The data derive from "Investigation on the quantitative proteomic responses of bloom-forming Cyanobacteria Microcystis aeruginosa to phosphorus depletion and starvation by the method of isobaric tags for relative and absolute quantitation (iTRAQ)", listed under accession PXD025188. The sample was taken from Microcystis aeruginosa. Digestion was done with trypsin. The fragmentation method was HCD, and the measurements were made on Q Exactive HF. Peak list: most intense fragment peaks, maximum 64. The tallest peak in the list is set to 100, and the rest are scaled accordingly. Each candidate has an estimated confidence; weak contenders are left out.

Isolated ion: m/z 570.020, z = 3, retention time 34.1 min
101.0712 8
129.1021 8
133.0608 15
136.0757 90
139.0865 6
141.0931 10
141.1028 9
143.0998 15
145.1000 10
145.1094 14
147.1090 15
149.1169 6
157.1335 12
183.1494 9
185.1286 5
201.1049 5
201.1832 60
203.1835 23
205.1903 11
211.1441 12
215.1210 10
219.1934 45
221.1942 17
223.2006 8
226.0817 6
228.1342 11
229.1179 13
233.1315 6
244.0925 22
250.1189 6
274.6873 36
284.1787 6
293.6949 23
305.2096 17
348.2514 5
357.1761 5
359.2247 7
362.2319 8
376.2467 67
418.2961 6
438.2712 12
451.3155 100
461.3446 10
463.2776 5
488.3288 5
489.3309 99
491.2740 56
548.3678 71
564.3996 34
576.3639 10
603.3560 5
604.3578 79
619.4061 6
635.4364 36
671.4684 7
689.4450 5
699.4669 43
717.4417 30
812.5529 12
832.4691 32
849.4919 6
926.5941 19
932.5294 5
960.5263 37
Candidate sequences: {"[iTRAQ8plex]-GELIDQIALK[iTRAQ8plex]": "99%"}
PTMs: an iTRAQ 8-plex tag on the N-terminus and an iTRAQ 8-plex tag on K10 | Molecular formula: C63[13C]14H134N18[15N]2O22 | Monoisotopic mass: 1707.0392 Da | Bond coverage: 9 of 9 | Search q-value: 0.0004 | Protein: DNA binding protein HU (MAE_41130, B0JR66) | Taxon: Microcystis aeruginosa | Observed mass: 1707.038 Da | Residues the ladder does not order: none
Annotation: 451.3155 (y1+) | 564.3996 (y2+) | 635.4364 (y3+) | 362.2319 (b1+) | 491.2740 (b2+) | 604.3578 (b3+) | 717.4417 (b4+) | 832.4691 (b5+) | 960.5263 (b6+) | 463.2776 (a2+) | 576.3639 (a3+) | 689.4450 (a4+) | 932.5294 (a6+) | 357.1761 (IDQ internal) | 101.0712 (imm. Q) | 305.2096 (cleaved tag)